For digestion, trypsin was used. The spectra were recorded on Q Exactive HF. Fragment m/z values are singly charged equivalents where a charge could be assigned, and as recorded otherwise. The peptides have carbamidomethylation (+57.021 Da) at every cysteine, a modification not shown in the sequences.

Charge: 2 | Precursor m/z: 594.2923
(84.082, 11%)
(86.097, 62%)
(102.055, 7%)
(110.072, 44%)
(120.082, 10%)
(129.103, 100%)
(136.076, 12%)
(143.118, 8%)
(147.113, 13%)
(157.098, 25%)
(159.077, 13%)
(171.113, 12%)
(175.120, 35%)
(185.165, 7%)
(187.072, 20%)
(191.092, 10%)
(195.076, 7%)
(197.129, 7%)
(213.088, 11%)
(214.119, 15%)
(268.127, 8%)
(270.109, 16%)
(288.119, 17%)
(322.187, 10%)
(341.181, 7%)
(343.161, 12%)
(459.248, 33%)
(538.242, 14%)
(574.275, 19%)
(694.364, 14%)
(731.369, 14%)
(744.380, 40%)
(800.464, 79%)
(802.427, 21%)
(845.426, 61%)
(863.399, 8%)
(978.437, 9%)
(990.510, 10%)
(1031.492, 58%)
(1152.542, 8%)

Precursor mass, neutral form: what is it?
Take the m/z, subtract 1.00728, multiply what remains by 2, and you get 1186.570 Da.

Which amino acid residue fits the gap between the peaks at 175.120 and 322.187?
Measured gap 147.067 versus residue mass 147.068: a match to phenylalanine (F).

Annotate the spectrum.
- y1, 175.120
- y2, 322.187
- y3, 459.248
- y4, 574.275
- y6, 744.380
- y7, 845.426
- y9, 1031.492
- b2, 157.098
- b3, 214.119
- b4, 343.161
- a2, 129.103
- int(GL-CO), 143.118
- int(TG), 159.077
- int(GL), 171.113
- int(GE), 187.072
- int(GET-H2O), 270.109
- int(GET), 288.119
- immonium L/I, 86.097
- immonium E, 102.055
- immonium H, 110.072
- immonium F, 120.082

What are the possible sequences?
GVGETGLDHFR
Chance of being right: 99%